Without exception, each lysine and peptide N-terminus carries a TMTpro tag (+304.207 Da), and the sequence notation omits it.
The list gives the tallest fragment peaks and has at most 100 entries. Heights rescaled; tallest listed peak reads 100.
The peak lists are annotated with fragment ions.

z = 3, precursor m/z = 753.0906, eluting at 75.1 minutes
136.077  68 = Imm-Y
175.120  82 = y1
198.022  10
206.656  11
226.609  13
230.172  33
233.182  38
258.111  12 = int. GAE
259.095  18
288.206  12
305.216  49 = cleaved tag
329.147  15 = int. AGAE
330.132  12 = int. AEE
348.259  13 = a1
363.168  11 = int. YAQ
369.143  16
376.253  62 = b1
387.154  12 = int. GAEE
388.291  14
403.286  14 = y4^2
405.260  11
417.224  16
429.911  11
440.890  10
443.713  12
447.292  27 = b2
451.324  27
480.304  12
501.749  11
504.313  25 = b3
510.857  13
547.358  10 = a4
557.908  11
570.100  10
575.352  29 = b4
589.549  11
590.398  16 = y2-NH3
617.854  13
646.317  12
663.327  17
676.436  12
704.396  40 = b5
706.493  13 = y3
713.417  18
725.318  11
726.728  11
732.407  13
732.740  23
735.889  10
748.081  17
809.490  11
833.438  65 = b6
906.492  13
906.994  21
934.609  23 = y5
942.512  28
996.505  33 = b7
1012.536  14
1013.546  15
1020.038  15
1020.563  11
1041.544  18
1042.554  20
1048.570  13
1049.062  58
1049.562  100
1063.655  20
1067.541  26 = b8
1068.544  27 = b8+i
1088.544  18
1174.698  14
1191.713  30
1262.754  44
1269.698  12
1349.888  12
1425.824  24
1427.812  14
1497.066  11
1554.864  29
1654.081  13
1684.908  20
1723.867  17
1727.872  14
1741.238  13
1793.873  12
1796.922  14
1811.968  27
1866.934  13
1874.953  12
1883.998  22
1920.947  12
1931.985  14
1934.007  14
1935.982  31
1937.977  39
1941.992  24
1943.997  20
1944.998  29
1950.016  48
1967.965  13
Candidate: AAGAEEYAQQEVVKR
Chance of being right: 0.99
Calculated monoisotopic mass: 2256.2359 Da; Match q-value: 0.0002; Protein match: 2',3'-cyclic-nucleotide 3'-phosphodiesterase (Cnp, P16330); Location: 261-275

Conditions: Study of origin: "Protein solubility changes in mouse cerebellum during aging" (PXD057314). Organism: Mus musculus. Sample conditions: run type: fraction series; material: cerebellum; fraction: 54. The digestion used trypsin. Which instrument and fragmentation? Orbitrap Exploris 480 and HCD.